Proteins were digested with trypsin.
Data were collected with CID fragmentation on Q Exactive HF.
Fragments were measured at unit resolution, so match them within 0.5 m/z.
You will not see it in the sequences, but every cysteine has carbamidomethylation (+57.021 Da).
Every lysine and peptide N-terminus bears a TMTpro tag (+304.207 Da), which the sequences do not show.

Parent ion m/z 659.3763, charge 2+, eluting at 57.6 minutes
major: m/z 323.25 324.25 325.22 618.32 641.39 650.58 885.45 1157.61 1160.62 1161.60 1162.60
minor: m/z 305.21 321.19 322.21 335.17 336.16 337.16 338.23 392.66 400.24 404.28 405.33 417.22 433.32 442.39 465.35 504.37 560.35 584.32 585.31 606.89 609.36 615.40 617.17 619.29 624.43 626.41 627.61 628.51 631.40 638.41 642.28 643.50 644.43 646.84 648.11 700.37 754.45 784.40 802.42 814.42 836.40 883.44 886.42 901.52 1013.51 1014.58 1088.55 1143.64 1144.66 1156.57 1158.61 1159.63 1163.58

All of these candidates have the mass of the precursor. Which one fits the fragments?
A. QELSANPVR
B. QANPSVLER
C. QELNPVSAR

It is B, QANPSVLER. b and y ions matched to peaks: 5 for A, 11 for B and 6 for C.

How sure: 99%
Annotated peaks:
mz,ion
400.24,y3-NH3
417.22,y3
433.32,b1
504.37,b2
585.31,y5-H2O
618.32,b3
619.29,b3 isotope
650.58,precursor-H2O++
700.37,y6
784.40,b5-H2O
802.42,b5
814.42,y7
883.44,b6-H2O
885.45,y8
886.42,y8 isotope
901.52,b6
1014.58,b7
1143.64,b8
1144.66,b8 isotope